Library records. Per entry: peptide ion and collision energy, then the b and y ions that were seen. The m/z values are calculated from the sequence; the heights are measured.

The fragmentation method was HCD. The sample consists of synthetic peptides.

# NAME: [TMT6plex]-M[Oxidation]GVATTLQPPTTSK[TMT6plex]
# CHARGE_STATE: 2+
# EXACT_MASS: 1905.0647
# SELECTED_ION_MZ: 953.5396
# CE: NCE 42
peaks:
376.276 ... 35 "y1+"
377.206 ... 9 "b1+"
434.227 ... 10 "b2+"
463.308 ... 32 "y2+"
533.295 ... 11 "b3+"
564.355 ... 24 "y3+"
604.333 ... 8 "b4+"
665.403 ... 11 "y4+"
705.380 ... 12 "b5+"
762.456 ... 38 "y5+"
806.428 ... 5 "b6+"
859.509 ... 100 "y6+"
919.512 ... 2 "b7+"
987.567 ... 2 "y7+"
1047.571 ... 2 "b8+"
1100.651 ... 2 "y8+"
1201.699 ... 2 "y9+"
END

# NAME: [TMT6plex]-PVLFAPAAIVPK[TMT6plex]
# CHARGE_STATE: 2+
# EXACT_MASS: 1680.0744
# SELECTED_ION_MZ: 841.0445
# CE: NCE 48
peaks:
327.223 ... 9 "b1+"
376.276 ... 31 "y1+"
426.291 ... 100 "b2+"
473.328 ... 80 "y2+"
539.375 ... 66 "b3+"
572.397 ... 5 "y3+"
686.444 ... 35 "b4+"
757.481 ... 24 "b5+"
925.571 ... 5 "b7+"
996.608 ... 3 "b8+"
END

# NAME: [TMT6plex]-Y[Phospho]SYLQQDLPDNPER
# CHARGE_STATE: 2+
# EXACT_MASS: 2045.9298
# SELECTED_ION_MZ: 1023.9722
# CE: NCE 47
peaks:
175.119 ... 100 "y1+"
304.162 ... 6 "y2+"
401.214 ... 39 "y3+"
473.200 ... 57 "b1+"
515.257 ... 97 "y4+"
560.232 ... 50 "b2+"
630.284 ... 5 "y5+"
723.295 ... 46 "b3+"
727.337 ... 15 "y6+"
836.379 ... 23 "b4+"
840.421 ... 29 "y7+"
955.448 ... 2 "y8+"
964.438 ... 11 "b5+"
1207.523 ... 6 "b7+"
END

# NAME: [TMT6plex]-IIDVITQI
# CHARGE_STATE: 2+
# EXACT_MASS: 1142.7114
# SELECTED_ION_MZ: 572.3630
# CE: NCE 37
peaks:
132.102 ... 3 "y1+"
260.160 ... 5 "y2+"
343.254 ... 12 "b1+"
361.208 ... 4 "y3+"
456.338 ... 7 "b2+"
571.365 ... 82 "b3+"
670.434 ... 100 "b4+"
783.518 ... 33 "b5+"
884.565 ... 7 "b6+"
1012.624 ... 1 "b7+"
END

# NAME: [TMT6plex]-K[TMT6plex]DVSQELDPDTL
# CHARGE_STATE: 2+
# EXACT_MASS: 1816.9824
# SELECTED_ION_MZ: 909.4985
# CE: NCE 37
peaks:
132.102 ... 2 "y1+"
233.150 ... 11 "y2+"
348.177 ... 1 "y3+"
445.229 ... 12 "y4+"
560.256 ... 1 "y5+"
573.332 ... 59 "b6++"
587.428 ... 9 "b1+"
629.874 ... 15 "b7++"
687.387 ... 100 "b8++"
702.455 ... 22 "b2+"
793.427 ... 8 "b10++"
801.523 ... 7 "b3+"
888.555 ... 6 "b4+"
1016.614 ... 7 "b5+"
1145.657 ... 14 "b6+"
1258.741 ... 3 "b7+"
1373.768 ... 12 "b8+"
END

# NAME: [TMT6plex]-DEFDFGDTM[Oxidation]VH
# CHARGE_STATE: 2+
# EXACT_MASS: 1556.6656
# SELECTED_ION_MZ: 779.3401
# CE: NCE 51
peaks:
156.077 ... 99 "y1+"
255.145 ... 6 "y2+"
345.197 ... 43 "b1+"
474.240 ... 44 "b2+"
621.308 ... 18 "b3+"
736.335 ... 100 "b4+"
883.404 ... 5 "b5+"
940.425 ... 6 "b6+"
1055.452 ... 13 "b7+"
END